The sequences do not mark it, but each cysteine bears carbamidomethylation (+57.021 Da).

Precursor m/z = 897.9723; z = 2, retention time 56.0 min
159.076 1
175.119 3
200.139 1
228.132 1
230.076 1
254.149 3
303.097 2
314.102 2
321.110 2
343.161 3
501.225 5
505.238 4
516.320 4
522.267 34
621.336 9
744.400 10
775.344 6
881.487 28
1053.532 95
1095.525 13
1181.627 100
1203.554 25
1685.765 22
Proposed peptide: GTLDNIKGDFLVPSYR, firm, 99%
Mods: none
Formula: C81H127N21O25
Theoretical neutral mass: 1793.9312 Da
Mass error: -0.6 ppm
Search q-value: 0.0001
Protein: Uncharacterized protein (CHLRE_09g396213v5, A8J0E4)
Protein positions: 183-198
Neutral mass: 1793.930 Da
Annotated peaks: {"159.076": "b2", "175.119": "y1", "200.139": "internal-NI-CO", "228.132": "internal-NI", "230.076": "internal-DN", "254.149": "b3-H2O", "343.161": "internal-LDN", "501.225": "b5", "505.238": "y4-NH3", "522.267": "y4", "621.336": "y5", "881.487": "y7", "1053.532": "y9", "1181.627": "y10"}

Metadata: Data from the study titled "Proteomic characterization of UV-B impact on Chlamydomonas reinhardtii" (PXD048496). The sample derives from Chlamydomonas reinhardtii. Sample details: material: cells, membrane-enriched pellet; treatment: control (UV-B blocked); time: 16 h; medium: High Salt Medium. Proteins were digested with trypsin. Instrument = Q Exactive HF.